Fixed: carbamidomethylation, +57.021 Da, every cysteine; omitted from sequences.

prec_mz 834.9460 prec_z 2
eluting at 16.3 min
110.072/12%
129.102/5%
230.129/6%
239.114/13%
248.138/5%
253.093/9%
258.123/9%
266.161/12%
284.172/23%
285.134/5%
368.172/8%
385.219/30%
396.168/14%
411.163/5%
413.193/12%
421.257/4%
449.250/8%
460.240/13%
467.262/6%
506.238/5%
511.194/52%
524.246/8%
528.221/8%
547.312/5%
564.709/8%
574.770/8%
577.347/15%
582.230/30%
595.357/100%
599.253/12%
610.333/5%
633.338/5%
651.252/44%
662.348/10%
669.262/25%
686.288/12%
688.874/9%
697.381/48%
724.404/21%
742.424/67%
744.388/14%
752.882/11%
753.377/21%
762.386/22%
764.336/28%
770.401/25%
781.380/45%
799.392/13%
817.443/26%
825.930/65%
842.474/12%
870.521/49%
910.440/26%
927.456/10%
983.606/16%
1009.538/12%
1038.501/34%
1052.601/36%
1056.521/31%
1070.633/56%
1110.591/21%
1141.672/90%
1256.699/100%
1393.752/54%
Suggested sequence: QFHDASIKFPITHK
Conf.: 0.99
Not ruled out: none in contention
Mods: none
Chemical formula: C78H117N21O20
Calculated mass: 1667.8784 Da
Precursor error: -0.6 ppm
Share of listed intensity explained: 66%
Cleavages seen: 10 of 13
Protein match: 60S ribosomal protein L18a (PPAR00522_LOCUS14045, A0A7S0YJ75)
Measured neutral mass: 1667.877 Da
Order not fixed by the main ion series: Q1-F2, P10-I11, H13-K14
Labelled peaks: 1256.70 (y11), 595.36 (y5), 1141.67 (y10), 742.42 (y6), 1070.63 (y9), 1393.75 (y12), 511.19 (b4-NH3), 870.52 (y7), 697.38 (y12 2+), 1056.52 (b9-H2O), 385.22 (y3), 582.23 (b5-NH3), 910.44 (b8-NH3), 669.26 (b6-NH3), 284.17 (y2), 753.38 (b13-NH3 2+), 983.61 (y8), 577.35 (y5-H2O), 396.17 (b3-NH3), 239.11 (int. TH), 266.16 (y2-H2O), 110.07 (imm(H)), 413.19 (b3), 686.29 (b6), 599.25 (b5), 752.88 (b13-H2O 2+), 253.09 (int. HD), 688.87 (y12-NH3 2+), 258.12 (b2-H2O), 528.22 (b4), 449.25 (int. PITH), 285.13 (int. FH), 248.14 (a2), 129.10 (y1-H2O), 411.16 (int. HDAS)

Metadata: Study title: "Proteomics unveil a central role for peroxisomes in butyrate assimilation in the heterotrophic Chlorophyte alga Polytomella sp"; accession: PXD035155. The sample derives from Polytomella sp. SAG 198.80. Sample details: strain: SAG 198.80; material: cells; medium: HAP medium with acetate (1 gC/L); time: exponential growth phase. Protease: trypsin. Acquisition instrument: Q Exactive HF.